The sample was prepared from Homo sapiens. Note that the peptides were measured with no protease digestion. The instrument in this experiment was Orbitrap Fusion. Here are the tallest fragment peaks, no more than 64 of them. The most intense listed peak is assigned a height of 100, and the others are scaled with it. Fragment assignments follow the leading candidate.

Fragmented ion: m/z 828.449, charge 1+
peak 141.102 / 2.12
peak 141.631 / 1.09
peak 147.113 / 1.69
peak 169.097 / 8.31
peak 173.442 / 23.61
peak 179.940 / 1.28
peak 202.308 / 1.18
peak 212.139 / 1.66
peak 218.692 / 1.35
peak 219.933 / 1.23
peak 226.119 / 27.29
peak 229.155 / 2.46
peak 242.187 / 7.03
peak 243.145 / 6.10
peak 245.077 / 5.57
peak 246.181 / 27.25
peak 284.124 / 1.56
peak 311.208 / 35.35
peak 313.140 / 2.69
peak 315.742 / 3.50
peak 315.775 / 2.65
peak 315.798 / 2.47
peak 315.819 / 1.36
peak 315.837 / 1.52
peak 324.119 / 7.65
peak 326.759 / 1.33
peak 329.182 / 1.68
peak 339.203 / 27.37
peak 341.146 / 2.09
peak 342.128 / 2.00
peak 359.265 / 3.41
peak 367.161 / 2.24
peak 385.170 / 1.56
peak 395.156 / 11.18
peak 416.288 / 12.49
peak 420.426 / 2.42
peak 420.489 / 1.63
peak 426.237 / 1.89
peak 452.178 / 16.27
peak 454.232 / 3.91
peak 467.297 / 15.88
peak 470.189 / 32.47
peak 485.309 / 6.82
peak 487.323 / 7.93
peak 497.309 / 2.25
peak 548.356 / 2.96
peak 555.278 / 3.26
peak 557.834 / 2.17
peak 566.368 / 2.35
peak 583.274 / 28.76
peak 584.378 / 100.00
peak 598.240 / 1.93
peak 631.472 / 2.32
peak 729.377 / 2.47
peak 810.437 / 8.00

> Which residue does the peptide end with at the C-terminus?
The residue is valine (V).

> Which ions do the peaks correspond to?
ion	m/z
y2	246.18
y3	359.27
y4	416.29
y5	487.32
y6	584.38
b2	245.08
b3	342.13
b5	470.19
b6	583.27
b4-H2O	395.16
b5-H2O	452.18
a6	555.28
precursor-H2O	810.44
internal PA-CO	141.10
internal PA	169.10
internal PAG	226.12
internal LK	242.19
internal DPA	284.12
internal PAGL	339.20
internal DPAG	341.15
internal PAGLK	467.30

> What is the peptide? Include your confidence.
EDPAGLKV
Assignment confidence: almost certain, 99%

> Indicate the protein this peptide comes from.
Transcription termination factor 2 (TTF2, Q9UNY4), residues 561 to 568.